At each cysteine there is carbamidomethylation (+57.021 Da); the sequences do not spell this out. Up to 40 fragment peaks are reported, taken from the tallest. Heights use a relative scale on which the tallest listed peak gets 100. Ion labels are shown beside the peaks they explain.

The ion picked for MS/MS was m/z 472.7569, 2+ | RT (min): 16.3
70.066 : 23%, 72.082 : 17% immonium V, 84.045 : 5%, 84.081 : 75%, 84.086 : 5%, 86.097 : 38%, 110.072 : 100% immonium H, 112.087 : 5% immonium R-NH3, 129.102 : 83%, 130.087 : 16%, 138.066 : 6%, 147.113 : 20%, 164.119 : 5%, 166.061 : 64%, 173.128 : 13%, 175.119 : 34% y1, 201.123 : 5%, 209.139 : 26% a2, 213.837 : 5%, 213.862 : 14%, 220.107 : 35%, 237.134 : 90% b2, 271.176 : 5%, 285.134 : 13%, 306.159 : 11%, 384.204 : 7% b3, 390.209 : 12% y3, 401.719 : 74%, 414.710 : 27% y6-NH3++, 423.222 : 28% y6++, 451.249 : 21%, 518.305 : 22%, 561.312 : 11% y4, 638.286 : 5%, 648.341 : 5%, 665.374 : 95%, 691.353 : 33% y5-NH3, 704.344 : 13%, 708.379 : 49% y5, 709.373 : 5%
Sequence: VHFK[+43.0058]NTR [highly likely]
Modifications: carbamylation on K4
Calculated mass: 943.4988 Da
Bond coverage: 5 of 6
Source protein: Large ribosomal subunit protein uL22 (DPMN_110398, A0A9D4KBY9)
Residues: 24-30
Organism: Dreissena polymorpha
Stretches of unproven order: N5-T6

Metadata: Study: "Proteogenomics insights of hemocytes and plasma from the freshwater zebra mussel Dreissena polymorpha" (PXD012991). The sample was prepared from Dreissena polymorpha. Protease used: trypsin. Recorded on Q Exactive.